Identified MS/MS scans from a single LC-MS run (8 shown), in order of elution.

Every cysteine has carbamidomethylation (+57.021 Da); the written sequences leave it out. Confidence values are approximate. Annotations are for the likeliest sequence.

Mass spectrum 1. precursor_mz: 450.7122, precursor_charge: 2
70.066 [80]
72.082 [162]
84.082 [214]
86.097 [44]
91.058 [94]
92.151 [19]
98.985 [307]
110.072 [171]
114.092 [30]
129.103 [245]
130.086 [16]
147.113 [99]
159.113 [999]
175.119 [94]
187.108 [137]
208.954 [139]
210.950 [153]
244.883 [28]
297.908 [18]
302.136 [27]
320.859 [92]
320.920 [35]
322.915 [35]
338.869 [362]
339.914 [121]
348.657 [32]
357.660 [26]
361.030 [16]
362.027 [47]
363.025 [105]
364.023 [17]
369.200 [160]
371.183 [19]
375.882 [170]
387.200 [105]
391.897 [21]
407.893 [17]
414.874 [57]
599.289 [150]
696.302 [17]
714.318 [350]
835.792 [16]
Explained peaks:
  175.119 y1+ +R
  369.200 y3+ +HG
  599.289 y5+ +TE
  714.318 y6+ +D
  357.660 y6++
  187.108 b2+ +SV
  302.136 b3+ +D
  696.302 y6-H2O+
  348.657 y6-H2O++
  159.113 a2+
  72.082 imm. V
  110.072 imm. H
Call: SVDTEHGR [0.95]
Mods: none | Formula: C35H57N13O15 | From protein: E3 ubiquitin-protein ligase RGLG1 (RGLG1, Q9SS90)

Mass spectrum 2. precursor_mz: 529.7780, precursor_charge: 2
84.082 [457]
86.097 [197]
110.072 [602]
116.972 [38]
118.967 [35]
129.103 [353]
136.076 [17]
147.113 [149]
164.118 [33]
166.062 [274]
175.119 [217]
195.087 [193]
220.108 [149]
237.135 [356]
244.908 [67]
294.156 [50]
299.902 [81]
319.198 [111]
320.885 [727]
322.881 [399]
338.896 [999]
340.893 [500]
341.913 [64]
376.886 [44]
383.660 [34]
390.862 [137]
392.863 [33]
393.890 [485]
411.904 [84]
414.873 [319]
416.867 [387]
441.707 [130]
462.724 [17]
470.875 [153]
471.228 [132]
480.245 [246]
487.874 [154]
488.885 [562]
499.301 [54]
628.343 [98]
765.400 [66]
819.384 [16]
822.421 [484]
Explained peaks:
  175.119 y1+ +R
  499.301 y4+ +QPV
  628.343 y5+ +E
  765.400 y6+ +H
  822.421 y7+ +G
  480.245 y8++ +H
  237.135 b2+ +VH
  294.156 b3+ +G
  110.072 imm. H
Call: VHGHEQPVR [0.99]
Mods: none | Formula: C45H71N17O13

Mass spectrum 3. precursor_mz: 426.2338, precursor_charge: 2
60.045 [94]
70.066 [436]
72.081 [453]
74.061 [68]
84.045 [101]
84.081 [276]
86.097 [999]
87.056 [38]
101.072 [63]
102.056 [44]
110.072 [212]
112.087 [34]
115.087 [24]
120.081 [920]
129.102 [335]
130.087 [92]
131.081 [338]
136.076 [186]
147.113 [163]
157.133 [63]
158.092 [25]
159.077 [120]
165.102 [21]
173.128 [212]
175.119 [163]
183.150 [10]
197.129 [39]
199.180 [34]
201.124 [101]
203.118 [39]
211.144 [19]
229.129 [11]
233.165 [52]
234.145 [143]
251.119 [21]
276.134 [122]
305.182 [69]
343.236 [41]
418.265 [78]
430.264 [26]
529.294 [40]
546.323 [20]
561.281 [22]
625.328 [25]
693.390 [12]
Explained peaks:
  147.113 y1+ +K
  234.145 y2+ +S
  305.182 y3+ +A
  418.265 y4+ +I
  546.323 y5+ +Q
  693.390 y6+ +F
  159.077 b2+ +SA
  129.102 y1-H2O+
  130.087 y1-NH3+
  201.124 y4-NH3++
  529.294 y5-NH3+
  60.045 a1+
  131.081 a2+
  276.134 FQ internal
  84.045 imm. Q-NH3
  84.081 imm. K-NH3
  86.097 imm. L/I
  101.072 imm. Q
  120.081 imm. F
Call: SAFQIASK [0.99]
Mods: none | Formula: C38H62N10O12

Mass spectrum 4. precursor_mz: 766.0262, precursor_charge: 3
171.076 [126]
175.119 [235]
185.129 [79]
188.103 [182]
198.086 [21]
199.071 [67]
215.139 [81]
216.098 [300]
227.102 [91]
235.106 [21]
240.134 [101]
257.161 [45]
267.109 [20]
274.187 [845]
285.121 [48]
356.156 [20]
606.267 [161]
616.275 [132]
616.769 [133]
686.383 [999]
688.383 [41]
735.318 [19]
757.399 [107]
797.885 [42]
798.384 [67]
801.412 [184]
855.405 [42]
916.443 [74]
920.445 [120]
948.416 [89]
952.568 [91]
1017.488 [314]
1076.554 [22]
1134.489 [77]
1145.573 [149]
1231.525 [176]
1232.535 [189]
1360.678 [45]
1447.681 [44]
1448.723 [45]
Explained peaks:
  175.119 y1+ +R
  274.187 y2+ +V
  686.383 y6+
  801.412 y7+ +D
  916.443 y8+ +D
  1017.488 y9+ +T
  1145.573 y10+ +K
  1360.678 y12+ +SQ
  1447.681 y13+ +S
  797.885 y14++ +F
  855.405 y15++ +D
  216.098 b2+ +NT
  257.161 y2-NH3+
  198.086 b2-H2O+
  199.071 b2-NH3+
  285.121 b3-H2O+
  356.156 b4-H2O+
  1134.489 b11-NH3+
  188.103 a2+
  235.106 FS internal
  798.384 y14++ isotope
Call: NTSANVDFSSQKTDDPVTDVR [0.99]
Mods: none | Formula: C94H150N28O39

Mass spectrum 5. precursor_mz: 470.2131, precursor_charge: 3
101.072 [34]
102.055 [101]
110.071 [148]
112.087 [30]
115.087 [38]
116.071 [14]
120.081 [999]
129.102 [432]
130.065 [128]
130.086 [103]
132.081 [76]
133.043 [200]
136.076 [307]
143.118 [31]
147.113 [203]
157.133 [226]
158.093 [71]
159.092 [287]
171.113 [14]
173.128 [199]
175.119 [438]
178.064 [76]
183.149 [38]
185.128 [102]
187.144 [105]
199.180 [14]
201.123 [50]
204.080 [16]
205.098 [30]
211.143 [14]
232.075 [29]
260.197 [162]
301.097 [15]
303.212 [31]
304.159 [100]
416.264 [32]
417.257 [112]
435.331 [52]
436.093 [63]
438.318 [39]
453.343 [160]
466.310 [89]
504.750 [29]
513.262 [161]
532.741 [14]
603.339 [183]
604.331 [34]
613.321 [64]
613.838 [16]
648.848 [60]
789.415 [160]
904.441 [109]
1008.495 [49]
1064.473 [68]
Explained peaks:
  175.119 y1+ +R
  303.212 y2+ +K
  417.257 y3+ +N
  603.339 y4+ +W
  789.415 y5+ +W
  904.441 y6+ +D
  1064.473 y7+ +C
  532.741 y7++
  185.128 b2+ +LA
  158.093 y1-NH3+
  157.133 a2+
  436.093 CCD internal
  112.087 imm. R-NH3
  133.043 imm. C(cam)
  159.092 imm. W
Call: LACCDWWNKR [0.99]
Mods: only the fixed ones | Formula: C61H89N19O16S2

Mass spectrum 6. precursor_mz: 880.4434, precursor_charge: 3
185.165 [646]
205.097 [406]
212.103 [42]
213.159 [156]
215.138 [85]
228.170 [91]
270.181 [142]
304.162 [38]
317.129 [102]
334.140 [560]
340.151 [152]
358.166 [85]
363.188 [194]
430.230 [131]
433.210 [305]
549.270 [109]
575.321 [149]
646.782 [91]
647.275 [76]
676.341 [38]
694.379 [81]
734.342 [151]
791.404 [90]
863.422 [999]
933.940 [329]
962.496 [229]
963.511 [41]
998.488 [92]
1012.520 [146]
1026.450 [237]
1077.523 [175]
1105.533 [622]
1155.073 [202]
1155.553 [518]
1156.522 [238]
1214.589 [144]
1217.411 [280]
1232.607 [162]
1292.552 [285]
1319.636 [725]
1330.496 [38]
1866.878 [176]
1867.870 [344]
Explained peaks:
  363.188 y3+ +SEK
  549.270 y4+ +W
  734.342 y6+ +GQ
  1026.450 y8+ +YE
  1292.552 y10+ +HE
  646.782 y10++
  1866.878 y15+
  933.940 y15++
  213.159 b2+ +IV
  270.181 b3+ +G
  185.165 a2+
  334.140 GFE internal
  433.210 VGFE internal
  575.321 PYSVK internal
  1867.870 y15+ isotope
Call: IVGFEVKPYSVKHEYEGQWSEK [0.90]
Mods: none | Formula: C123H179N29O36 | From protein: Transmembrane 9 superfamily member 9 (TMN9, Q9C5N2)

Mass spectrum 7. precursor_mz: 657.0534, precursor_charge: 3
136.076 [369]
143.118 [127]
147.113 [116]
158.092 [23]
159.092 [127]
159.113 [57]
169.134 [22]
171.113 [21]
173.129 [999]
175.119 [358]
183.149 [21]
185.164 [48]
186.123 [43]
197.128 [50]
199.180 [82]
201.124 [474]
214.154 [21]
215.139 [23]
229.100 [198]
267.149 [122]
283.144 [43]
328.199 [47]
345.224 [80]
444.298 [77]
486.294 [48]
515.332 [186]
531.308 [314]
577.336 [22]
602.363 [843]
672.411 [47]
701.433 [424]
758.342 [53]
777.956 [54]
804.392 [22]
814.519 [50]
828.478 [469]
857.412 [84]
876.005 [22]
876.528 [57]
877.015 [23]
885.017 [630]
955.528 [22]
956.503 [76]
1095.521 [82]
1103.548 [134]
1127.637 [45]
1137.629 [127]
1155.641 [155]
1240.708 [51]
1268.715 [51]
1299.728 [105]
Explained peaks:
  175.119 y1+ +R
  345.224 y3+ +GI
  444.298 y4+ +V
  515.332 y5+ +A
  602.363 y6+ +S
  701.433 y7+ +V
  814.519 y8+ +L
  1299.728 y13+
  777.956 y15++ +VR
  828.478 y16++ +T
  885.017 y17++ +L
  201.124 b2+ +SL
  1155.641 b11+
  1268.715 b12+ +L
  158.092 y1-NH3+
  328.199 y3-NH3+
  876.005 y17-H2O++
  1137.629 b11-H2O+
  173.129 a2+
  1127.637 a11+
  143.118 AV-CO internal
  171.113 AV internal
  197.128 LT-H2O internal
  215.139 LT internal
Call: SLLTVRPETGTLVSAVGIR [0.99]
Mods: none | Formula: C86H153N25O27 | From protein: DUF21 domain-containing protein At4g14230 (CBSDUF2, Q4V3C7)

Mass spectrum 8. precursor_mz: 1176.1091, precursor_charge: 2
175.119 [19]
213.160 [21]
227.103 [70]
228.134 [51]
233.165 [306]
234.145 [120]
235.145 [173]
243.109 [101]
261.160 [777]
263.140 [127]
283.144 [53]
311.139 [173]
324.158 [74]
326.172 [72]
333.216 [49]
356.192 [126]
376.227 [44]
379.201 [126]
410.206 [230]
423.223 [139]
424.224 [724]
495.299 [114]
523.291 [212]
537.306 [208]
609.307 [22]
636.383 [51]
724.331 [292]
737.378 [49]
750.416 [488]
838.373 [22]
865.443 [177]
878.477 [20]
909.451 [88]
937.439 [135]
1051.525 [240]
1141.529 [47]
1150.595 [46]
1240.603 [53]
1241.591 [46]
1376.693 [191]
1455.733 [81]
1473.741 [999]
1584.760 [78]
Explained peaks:
  234.145 y2+ +SK
  333.216 y3+ +V
  537.306 y5+ +GF
  865.443 y9+
  1051.525 y10+ +W
  1150.595 y11+ +V
  1376.693 y13+ +PE
  1473.741 y14+ +P
  737.378 y14++
  261.160 b2+ +IF
  424.224 b3+ +Y
  523.291 b4+ +V
  636.383 b5+ +L
  750.416 b6+ +N
  878.477 b7+ +Q
  1455.733 y14-H2O+
  1584.760 b13-NH3+
  233.165 a2+
  495.299 a4+
  213.160 VL internal
  227.103 PE internal
  228.134 LN internal
  235.145 YV-CO internal
  243.109 NQ internal
  263.140 YV internal
  283.144 FY-CO internal
  311.139 FY internal
  324.158 PPE internal
  326.172 PEV internal
  356.192 LNQ internal
  376.227 YVL internal
  410.206 FYV internal
  423.223 PPEV internal
  609.307 PPEVW internal
  724.331 PPEVWD internal
Call: IFYVLNQPPEVWDGGVGFVSK [0.99]
Mods: none | Formula: C113H163N25O30

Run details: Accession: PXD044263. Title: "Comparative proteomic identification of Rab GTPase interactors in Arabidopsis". Species: Arabidopsis thaliana. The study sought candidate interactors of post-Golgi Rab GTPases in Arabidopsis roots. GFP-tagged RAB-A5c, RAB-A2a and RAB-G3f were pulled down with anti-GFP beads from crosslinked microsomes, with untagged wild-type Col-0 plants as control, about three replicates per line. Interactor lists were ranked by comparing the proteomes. Sample conditions: strain: Col-0; material: roots; treatment: naphthyl acetic acid; dose: 5 µM; time: 3 days after treatment (17 days growth); medium: 0.3x Murashige and Skoog, 1% sucrose, liquid; extract: anti-GFP co-immunoprecipitation of crosslinked microsomes. Protease: trypsin. Acquired on Q Exactive.